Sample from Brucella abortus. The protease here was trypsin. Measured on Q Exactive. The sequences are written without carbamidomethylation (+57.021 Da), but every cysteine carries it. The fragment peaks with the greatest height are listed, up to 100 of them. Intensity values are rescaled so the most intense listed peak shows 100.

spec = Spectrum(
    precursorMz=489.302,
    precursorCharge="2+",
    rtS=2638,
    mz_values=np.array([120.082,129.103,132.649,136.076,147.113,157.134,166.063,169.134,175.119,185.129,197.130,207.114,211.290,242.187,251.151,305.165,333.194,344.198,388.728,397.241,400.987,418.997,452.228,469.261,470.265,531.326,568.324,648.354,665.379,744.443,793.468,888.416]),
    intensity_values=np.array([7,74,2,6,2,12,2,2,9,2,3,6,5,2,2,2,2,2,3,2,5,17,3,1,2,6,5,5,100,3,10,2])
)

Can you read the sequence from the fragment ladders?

The precursor ion (m/z 489.302, charge 2+) has a neutral mass of 976.589 Da.

From a start of water plus a proton (19.018), the y ions read from the C-terminal end:
y1 175.119: +156.101 = R
y3 469.261: +294.142 = a mass that would fit F + F
y4 568.324: +99.063 = V
y5 665.379: +97.055 = P
y6 793.468: +128.089 = K
Delta (MH+ - last y): 184.13 = a gap consistent with A + L/I

These singly charged ions give only part of the sequence: [gap 184.13]KPV[gap 294.142]R.

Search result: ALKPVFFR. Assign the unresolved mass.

The gap of 184.13 is AL, calculated 184.121.
The gap of 294.142 is FF, calculated 294.137.
The whole peptide comes to 976.586 Da, against 976.589 measured.

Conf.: confident
Marked peaks:
ion	m/z
imm. F	120.08
a2	157.13
y1	175.12
b2	185.13
b4-NH3 2+	197.13
int. LK	242.19
y2-NH3	305.17
y5 2+	333.19
int. PVF	344.20
y6-NH3 2+	388.73
y6 2+	397.24
y3-NH3	452.23
y3	469.26
y4	568.32
y5-NH3	648.35
y5	665.38
y6	793.47